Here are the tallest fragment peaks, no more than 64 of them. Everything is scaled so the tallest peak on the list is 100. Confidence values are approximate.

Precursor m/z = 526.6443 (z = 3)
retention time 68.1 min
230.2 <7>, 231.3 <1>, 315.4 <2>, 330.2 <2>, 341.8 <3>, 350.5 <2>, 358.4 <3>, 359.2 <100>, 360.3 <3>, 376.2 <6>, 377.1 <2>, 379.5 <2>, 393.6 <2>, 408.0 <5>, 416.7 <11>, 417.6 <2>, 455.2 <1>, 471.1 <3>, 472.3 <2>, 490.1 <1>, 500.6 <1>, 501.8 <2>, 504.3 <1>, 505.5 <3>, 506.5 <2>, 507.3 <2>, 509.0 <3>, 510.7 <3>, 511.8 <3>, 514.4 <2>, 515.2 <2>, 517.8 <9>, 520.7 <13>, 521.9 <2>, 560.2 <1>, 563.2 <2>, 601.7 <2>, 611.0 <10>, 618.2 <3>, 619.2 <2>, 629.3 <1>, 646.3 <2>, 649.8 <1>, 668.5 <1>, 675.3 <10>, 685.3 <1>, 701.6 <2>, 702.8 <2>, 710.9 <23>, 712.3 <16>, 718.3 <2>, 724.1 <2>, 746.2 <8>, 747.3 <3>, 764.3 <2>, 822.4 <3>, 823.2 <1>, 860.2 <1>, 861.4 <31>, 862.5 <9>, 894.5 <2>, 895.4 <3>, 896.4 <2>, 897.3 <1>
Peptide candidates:
1) [+229.1629]-GALFGAN[+0.9840]ANRK[+229.1629] (fairly confident, 90%)
2) [+229.1629]-GALFGANAN[+0.9840]RK[+229.1629] (doubtful, 10%)
These differ only in where the modification sits.
Mods: a TMT 6/10/11-plex tag on the N-terminus, deamidation on N7 and a TMT 6/10/11-plex tag on K11 | Chemical formula: C64[13C]8H118N18[15N]2O19 | Monoisotopic mass: 1576.9091 Da | Explained intensity: 58% | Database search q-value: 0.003 | Observed mass: 1576.911 Da | Order not shown by the fragments: G1-A2, A8-R10
Annotation (top candidate): {"359.2": "y4^2 or y1-NH3", "861.4": "b7", "520.7": "parent-H2O^3", "416.7": "y5^2", "611.0": "y9^2", "675.3": "b5", "862.5": "b7 M+1", "746.2": "b6", "376.2": "y1", "618.2": "b4", "471.1": "b3", "747.3": "b6 M+1", "377.1": "y1 M+1"}

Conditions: Species listed for the study: Homo sapiens and Mus musculus. Conditions of this sample: material: hippocampus; tmt channels: Ubqln2 knockout and wild type littermates mixed; method: TMT10-plex SPS-MS3, Orbitrap Fusion; fraction: 5. Proteins were cut into peptides with trypsin. The experiment used CID for fragmentation. Fragments were measured at unit resolution, so match them within 0.5 m/z.